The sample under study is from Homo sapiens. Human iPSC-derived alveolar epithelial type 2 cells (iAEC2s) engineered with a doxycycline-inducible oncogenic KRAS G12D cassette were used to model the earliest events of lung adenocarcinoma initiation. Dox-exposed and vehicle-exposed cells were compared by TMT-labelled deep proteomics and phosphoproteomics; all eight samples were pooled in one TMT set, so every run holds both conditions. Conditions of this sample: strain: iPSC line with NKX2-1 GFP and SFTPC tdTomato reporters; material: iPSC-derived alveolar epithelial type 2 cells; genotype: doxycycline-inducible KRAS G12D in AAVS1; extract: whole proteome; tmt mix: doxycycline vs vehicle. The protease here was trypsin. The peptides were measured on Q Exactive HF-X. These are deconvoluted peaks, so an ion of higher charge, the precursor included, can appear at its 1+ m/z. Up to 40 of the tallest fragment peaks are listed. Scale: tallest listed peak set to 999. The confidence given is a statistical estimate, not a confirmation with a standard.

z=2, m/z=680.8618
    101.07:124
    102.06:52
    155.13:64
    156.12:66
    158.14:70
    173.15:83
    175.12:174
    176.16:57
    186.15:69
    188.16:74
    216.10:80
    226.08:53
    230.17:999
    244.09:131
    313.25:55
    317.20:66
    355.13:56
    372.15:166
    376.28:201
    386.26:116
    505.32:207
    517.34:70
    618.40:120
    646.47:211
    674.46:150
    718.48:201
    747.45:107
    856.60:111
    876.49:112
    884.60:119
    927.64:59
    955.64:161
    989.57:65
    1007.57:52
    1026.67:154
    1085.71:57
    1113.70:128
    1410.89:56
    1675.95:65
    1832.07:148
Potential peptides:
1. NEQLEEIEK[+229.1629] (confidence 99%)
PTMs: a TMT 6/10/11-plex tag on K9 | Formula: C55[13C]4H98N13[15N]O22 | Calculated monoisotopic mass: 1359.7085 Da | Mass error: +0.4 ppm | Intensity explained: 48% | Bonds covered: 7 of 8 | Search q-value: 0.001 | Organism: Homo sapiens | Stretches of unproven order: N1-E2
Peak assignments:
  101.07 immonium Q
  102.06 immonium E
  216.10 a2
  226.08 b2-H2O
  230.17 intact tag
  244.09 b2
  355.13 b3-NH3
  372.15 b3
  376.28 y1
  505.32 y2
  618.40 y3
  747.45 y4
  876.49 y5
  989.57 y6